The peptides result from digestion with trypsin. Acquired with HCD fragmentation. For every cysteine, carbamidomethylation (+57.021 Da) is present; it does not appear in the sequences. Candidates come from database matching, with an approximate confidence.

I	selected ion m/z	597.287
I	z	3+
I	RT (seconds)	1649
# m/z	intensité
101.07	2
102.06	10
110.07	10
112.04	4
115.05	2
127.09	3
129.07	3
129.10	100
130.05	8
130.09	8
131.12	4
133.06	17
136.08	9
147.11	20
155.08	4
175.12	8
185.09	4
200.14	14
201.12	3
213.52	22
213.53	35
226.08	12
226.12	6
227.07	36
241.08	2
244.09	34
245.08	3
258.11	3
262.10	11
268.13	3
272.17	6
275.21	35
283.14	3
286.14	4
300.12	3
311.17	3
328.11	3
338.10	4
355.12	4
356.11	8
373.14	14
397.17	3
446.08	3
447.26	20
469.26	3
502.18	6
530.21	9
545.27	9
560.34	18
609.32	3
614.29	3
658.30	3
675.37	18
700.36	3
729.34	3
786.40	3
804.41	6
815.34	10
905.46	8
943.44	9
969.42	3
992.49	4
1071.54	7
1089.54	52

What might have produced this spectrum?
1) (+42.01)-SDQEAKPSTEDLGDKK | firm

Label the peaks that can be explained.
129.10 -> y1-H2O | 1089.54 -> y10 | 227.07 -> b2-H2O | 275.21 -> y2 | 244.09 -> int DQ | 447.26 -> y4 | 147.11 -> y1 | 675.37 -> y6 | 560.34 -> y5 | 200.14 -> int AK | 373.14 -> b3 | 102.06 -> a1 | 530.21 -> int PSTED | 545.27 -> y10^2 | 356.11 -> b3-NH3 | 130.09 -> y1-NH3 | 130.05 -> b1 | 905.46 -> y8 | 1071.54 -> y10-H2O | 502.18 -> b4 | 804.41 -> y7 | 992.49 -> y9 | 185.09 -> int PS | 286.14 -> int PST | 355.12 -> b3-H2O | 609.32 -> y11^2 | 268.13 -> int PST-H2O | 258.11 -> int QE | 969.42 -> b9-NH3 | 700.36 -> y13-H2O^2 | 245.08 -> b2 | 786.40 -> y7-H2O | 101.07 -> immonium Q